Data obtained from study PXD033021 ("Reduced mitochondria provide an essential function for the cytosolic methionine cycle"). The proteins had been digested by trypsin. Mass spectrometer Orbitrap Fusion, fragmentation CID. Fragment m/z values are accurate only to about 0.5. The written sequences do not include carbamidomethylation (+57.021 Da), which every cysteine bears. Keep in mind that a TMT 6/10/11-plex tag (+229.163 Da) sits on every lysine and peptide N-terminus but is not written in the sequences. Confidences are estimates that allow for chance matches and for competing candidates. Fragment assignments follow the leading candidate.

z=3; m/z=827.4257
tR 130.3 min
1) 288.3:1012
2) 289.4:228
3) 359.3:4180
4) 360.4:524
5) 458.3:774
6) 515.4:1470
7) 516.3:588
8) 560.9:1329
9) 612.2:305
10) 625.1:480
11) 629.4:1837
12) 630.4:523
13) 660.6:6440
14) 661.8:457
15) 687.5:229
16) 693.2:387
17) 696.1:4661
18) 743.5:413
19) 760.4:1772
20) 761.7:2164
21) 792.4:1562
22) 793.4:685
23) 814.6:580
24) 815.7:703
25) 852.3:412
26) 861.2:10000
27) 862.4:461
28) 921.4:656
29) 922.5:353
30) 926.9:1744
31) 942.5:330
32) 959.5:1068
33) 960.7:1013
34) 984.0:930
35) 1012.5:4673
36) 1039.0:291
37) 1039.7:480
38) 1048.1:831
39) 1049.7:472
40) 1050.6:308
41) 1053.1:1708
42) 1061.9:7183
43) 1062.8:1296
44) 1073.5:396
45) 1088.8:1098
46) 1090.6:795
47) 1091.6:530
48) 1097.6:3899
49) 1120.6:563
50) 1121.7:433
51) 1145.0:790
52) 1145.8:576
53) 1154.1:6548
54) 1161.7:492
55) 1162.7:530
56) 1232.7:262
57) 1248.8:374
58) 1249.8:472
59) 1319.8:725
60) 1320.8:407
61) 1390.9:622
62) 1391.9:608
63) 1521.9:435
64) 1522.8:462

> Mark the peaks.
288.3 = y2, 359.3 = y3, 458.3 = y4, 515.4 = y5, 629.4 = y6, 760.4 = y7, 959.5 = y9, 1090.6 = y10, 1161.7 = y11, 1232.7 = y12, 792.4 = b5, 921.4 = b6, 1049.7 = b7, 1120.6 = b8, 560.9 = b8++, 1248.8 = b9, 1319.8 = b10, 660.6 = b10++, 1390.9 = b11, 696.1 = b11++, 1521.9 = b12, 761.7 = b12++, 861.2 = b14++, 926.9 = b15++, 984.0 = b16++, 1012.5 = b17++, 1061.9 = b18++, 743.5 = y7-NH3, 942.5 = y9-NH3, 360.4 = y3 M+1, 516.3 = y5 M+1, 630.4 = y6 M+1, 793.4 = b5 M+1, 922.5 = b6 M+1, 1050.6 = b7 M+1, 1091.6 = y10 M+1, 1121.7 = b8 M+1, 1320.8 = b10 M+1, 1391.9 = b11 M+1, 1522.8 = b12 M+1

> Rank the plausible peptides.
SFQTVEQAQAAMQAMNGVAIR
Confidence: 99%